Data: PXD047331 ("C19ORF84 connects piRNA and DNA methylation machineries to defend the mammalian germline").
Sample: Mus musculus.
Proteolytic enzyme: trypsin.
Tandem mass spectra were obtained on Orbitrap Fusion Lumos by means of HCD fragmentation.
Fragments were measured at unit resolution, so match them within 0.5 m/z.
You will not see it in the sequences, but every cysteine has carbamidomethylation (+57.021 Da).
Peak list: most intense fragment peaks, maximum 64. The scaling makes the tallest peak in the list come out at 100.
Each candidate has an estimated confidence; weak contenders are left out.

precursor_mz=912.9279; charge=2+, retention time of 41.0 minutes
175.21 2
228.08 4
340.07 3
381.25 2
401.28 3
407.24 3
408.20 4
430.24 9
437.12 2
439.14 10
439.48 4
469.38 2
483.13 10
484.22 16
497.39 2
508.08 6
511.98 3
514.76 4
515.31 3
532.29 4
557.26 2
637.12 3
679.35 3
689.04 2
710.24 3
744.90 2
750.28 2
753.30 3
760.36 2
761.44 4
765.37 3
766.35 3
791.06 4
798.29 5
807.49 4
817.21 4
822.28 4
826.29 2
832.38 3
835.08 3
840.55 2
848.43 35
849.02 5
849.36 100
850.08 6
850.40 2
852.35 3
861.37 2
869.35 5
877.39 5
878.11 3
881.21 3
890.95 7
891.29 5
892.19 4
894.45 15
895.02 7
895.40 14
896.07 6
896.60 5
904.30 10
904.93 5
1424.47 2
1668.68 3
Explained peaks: 557.26 [y4]
Sequence: TTTPHQETENERPER
Assignment confidence: 90%
Modifications: none
Elemental formula: C73H117N25O30
Theoretical neutral mass: 1823.8398 Da
Precursor mass error: +0.8 ppm
Share of listed intensity explained: 1%
Bond coverage: 1 of 14
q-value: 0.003
Protein: Midasin (Mdn1, A2ANY6)
Precursor neutral mass: 1823.841 Da